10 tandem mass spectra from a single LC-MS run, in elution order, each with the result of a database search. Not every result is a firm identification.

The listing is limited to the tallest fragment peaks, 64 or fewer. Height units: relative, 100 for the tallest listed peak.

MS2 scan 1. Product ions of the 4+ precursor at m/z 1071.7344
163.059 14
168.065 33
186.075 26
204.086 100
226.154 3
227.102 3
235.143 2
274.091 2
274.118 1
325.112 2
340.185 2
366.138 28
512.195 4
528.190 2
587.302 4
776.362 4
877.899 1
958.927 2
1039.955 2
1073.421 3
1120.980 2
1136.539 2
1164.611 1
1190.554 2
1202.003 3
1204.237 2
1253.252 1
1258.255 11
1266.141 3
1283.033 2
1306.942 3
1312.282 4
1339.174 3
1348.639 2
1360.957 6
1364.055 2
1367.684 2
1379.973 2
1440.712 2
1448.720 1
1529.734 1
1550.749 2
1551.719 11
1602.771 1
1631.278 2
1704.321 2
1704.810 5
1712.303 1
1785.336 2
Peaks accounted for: -
Leading candidate: no peptide assigned

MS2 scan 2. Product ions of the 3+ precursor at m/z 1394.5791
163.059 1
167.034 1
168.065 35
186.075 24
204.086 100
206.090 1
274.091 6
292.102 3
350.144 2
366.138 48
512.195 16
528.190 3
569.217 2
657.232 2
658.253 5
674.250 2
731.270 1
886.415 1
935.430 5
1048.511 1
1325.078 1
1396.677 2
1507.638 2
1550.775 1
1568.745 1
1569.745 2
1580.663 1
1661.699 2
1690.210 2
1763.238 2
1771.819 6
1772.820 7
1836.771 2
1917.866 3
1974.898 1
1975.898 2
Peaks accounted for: -
Leading candidate: no confident match

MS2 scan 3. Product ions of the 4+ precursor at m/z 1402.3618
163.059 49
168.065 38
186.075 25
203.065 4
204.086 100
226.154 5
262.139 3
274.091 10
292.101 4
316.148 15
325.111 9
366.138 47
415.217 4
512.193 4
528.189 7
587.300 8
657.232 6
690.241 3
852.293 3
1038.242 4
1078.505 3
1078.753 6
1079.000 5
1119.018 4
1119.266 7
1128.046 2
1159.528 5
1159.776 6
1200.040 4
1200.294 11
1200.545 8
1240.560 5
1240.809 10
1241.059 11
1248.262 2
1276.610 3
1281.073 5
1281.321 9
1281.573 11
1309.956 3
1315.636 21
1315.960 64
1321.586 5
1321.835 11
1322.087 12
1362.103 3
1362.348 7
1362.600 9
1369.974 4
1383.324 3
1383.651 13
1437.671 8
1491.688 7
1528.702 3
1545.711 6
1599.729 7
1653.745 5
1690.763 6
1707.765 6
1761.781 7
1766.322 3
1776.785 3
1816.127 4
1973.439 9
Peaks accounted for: -
Leading candidate: no peptide assigned

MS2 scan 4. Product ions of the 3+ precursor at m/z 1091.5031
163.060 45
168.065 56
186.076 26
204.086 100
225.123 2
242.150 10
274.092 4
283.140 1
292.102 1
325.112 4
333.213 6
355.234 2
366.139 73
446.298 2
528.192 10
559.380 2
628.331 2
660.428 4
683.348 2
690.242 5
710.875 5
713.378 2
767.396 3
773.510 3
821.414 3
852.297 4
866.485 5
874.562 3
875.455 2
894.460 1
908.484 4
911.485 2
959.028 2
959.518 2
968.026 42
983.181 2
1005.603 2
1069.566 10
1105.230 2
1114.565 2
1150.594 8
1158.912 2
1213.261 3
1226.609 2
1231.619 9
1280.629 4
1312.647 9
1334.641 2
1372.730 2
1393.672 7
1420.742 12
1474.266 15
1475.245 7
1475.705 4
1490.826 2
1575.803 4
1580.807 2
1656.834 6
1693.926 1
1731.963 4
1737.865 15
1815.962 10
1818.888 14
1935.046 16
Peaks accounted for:
- 333.213: y(3) +SVK
- 446.298: y(4) +L
- 559.380: y(5) +L
- 660.428: y(6) +T
- 773.510: y(7) +L
- 874.562: y(8) +T
- 1005.603: y(9) +M
- 1490.826: y(14)
- 242.150: b(2) +LQ
- 355.234: b(3) +L
- 225.123: b(2)-17
- 168.065: HexNAc-2H2O
- 186.076: HexNAc-H2O
- 204.086: HexNAc
- 366.139: HexHexNAc
- 528.192: Hex2HexNAc
- 713.378: Y2^3
- 767.396: Y3^3
- 821.414: Y4^3
- 866.485: Y0^2
- 968.026: Y1^2
- 1069.566: Y2^2
- 1150.594: Y3^2
- 1231.619: Y4^2
- 1312.647: Y5^2
- 1731.963: Y0
- 1935.046: Y1
Leading candidate: LQLSNGNMTLTLLSVK with an N-glycan of about 1541 Da, composition not settled - 90%

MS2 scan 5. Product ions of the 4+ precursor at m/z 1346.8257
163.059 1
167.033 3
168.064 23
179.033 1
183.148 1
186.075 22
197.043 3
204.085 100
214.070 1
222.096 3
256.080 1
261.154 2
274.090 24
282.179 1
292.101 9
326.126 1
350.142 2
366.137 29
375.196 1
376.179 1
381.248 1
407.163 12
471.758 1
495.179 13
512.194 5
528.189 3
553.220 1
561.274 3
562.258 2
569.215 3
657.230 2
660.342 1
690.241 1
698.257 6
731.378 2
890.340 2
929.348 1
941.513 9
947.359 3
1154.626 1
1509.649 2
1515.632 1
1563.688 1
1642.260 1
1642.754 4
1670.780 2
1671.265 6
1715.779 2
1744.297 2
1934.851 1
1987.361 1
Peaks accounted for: -
Leading candidate: no peptide assigned

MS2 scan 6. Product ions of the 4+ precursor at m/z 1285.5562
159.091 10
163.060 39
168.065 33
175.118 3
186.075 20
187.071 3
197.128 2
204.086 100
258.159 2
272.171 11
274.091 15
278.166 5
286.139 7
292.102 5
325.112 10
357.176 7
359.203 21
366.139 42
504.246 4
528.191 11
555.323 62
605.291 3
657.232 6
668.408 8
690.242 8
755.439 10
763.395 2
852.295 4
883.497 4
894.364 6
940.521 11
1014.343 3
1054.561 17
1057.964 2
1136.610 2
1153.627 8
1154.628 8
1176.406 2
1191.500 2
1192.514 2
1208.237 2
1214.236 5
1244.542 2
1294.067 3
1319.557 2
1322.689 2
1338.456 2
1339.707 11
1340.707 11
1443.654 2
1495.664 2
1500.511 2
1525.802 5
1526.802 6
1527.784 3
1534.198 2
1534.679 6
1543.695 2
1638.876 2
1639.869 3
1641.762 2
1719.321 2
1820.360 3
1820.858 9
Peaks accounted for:
- 175.118: y(1) +R
- 272.171: y(2) +P
- 359.203: y(3) +S
- 555.323: y(5) +PV
- 278.166: y(5)^2
- 668.408: y(6) +L
- 755.439: y(7) +S
- 883.497: y(8) +Q
- 940.521: y(9) +G
- 1054.561: y(10) +N
- 1153.627: y(11) +V
- 1339.707: y(12) +W
- 763.395: y(13)^2 +W
- 1638.876: y(14) +L
- 187.071: b(2) +DA
- 286.139: b(3) +V
- 357.176: b(4) +A
- 504.246: b(5) +F
- 605.291: b(6) +T
- 894.364: b(8) +C(cam)E
- 1191.500: b(11) +PEA
- 1319.557: b(12) +Q
- 1136.610: y(11)-17
- 1322.689: y(12)-17
- 168.065: HexNAc-2H2O
- 186.075: HexNAc-H2O
- 204.086: HexNAc
- 366.139: HexHexNAc
- 528.191: Hex2HexNAc
- 1443.654: Y5^3
- 1820.360: Y1^2
- 197.128: int(PV)
- 159.091: immonium W
- 1154.628: y(11)+i
- 1340.707: y(12)+i
- 1639.869: y(14)+i
- 1820.858: Y1^2+i
Leading candidate: DAVAFTC(cam)EPEAQNTTYLWWVNGQSLPVSPR carrying about 1703 Da of N-glycan of unsettled composition - 90%

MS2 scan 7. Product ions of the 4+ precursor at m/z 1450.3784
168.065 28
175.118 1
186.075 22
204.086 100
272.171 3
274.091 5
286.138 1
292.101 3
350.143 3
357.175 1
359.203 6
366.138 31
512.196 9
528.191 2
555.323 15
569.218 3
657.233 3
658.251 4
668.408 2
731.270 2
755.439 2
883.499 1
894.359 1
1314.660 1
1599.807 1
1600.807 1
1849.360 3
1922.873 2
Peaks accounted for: -
Leading candidate: unassigned

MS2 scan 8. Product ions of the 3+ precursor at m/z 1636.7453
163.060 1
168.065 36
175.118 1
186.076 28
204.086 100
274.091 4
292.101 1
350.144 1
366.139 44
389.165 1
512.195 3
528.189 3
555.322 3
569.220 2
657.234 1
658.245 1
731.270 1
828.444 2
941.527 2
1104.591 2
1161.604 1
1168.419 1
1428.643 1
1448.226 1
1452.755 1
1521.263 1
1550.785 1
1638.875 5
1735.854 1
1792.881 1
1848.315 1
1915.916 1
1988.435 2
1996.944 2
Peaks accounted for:
- 175.118: y(1) +R
- 389.165: b(4)
- 828.444: b(8)
- 941.527: b(9) +L
- 1104.591: b(10) +Y
- 1161.604: b(11) +G
- 168.065: HexNAc-2H2O
- 186.076: HexNAc-H2O
- 204.086: HexNAc
- 366.139: HexHexNAc
- 512.195: HexHexNAcFuc
- 528.189: Hex2HexNAc
- 1448.226: Y1^2
- 1521.263: Y1+Fuc^2
Leading candidate: SDSVILNVLYGPDAPTISPLNTSYR carrying about 2216 Da of N-glycan of unsettled composition - 90%

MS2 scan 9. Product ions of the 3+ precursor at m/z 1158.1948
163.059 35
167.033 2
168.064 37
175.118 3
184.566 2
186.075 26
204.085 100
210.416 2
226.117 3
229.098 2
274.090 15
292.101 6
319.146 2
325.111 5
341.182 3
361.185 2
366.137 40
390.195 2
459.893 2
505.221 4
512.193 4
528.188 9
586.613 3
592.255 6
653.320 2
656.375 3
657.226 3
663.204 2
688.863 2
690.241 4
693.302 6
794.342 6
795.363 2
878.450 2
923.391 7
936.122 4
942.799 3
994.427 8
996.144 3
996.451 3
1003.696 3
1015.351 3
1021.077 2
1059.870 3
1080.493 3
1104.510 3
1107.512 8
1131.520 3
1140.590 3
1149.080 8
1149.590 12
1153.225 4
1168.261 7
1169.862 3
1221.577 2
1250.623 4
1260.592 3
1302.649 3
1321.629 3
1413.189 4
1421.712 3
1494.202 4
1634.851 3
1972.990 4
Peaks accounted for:
- 390.195: y(3) +NEK
- 505.221: y(4) +D
- 592.255: y(5) +S
- 693.302: y(6) +T
- 794.342: y(7) +T
- 923.391: y(8) +E
- 994.427: y(9) +A
- 1107.512: y(10) +L
- 1321.629: y(12) +TI
- 1634.851: y(15) +TIV
- 361.185: b(3) +FVN
- 656.375: b(6)-18
- 168.064: HexNAc-2H2O
- 186.075: HexNAc-H2O
- 204.085: HexNAc
- 366.137: HexHexNAc
- 528.188: Hex2HexNAc
- 996.144: Y5^3
- 1149.080: Y1^2
- 1250.623: Y2^2
- 1149.590: Y1^2+i
Leading candidate: FVNVTIVTILAETTSDNEK carrying about 1378 Da of N-glycan of unsettled composition - 90%

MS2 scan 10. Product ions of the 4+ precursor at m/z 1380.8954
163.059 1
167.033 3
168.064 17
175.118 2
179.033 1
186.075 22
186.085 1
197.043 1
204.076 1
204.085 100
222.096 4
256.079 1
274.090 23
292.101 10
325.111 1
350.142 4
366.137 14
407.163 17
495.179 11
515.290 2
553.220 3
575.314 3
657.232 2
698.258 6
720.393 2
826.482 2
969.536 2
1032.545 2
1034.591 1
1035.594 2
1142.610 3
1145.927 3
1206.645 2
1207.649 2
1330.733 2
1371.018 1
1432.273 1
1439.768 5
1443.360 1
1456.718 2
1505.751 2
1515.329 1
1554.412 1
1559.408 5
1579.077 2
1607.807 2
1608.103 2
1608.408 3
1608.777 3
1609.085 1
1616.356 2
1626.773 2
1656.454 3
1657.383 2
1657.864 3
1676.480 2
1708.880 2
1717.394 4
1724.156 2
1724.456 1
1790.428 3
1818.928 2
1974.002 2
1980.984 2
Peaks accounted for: -
Leading candidate: no reliable match

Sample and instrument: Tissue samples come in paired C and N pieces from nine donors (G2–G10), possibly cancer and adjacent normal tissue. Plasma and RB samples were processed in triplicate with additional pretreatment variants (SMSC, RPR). Digestion of the proteins employed trypsin. The spectra were recorded with HCD fragmentation.